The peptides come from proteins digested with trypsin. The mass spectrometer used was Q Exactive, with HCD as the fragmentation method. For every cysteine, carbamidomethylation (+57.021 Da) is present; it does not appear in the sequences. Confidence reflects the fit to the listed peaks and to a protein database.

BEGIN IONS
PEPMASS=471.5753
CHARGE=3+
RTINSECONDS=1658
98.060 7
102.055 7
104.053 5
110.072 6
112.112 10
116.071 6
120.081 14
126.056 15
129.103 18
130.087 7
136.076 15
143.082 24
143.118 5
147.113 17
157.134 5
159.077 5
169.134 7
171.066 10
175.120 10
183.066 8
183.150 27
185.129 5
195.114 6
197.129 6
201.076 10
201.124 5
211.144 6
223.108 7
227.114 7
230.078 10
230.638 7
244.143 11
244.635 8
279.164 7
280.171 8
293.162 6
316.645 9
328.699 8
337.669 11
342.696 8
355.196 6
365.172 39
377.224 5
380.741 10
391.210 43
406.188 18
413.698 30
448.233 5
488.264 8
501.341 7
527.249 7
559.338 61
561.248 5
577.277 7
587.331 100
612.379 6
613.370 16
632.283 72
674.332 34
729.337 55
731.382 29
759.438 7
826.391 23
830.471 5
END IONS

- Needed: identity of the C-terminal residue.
  Alanine (A)

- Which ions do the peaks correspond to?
  m/z 406.188: y3
m/z 632.283: y5
m/z 316.645: y5^2
m/z 729.337: y6
m/z 365.172: y6^2
m/z 826.391: y7
m/z 413.698: y7^2
m/z 244.143: b2
m/z 391.210: b3
m/z 488.264: b4
m/z 244.635: b4^2
m/z 587.331: b5
m/z 342.696: b6^2
m/z 227.114: b2-NH3
m/z 559.338: a5
m/z 169.134: int(PV-CO)
m/z 195.114: int(PP)
m/z 197.129: int(PV)
m/z 102.055: imm E
m/z 120.081: imm F

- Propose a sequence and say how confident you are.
  SRFPVPPPECRA
P(correct): 0.99
Other candidates: nothing close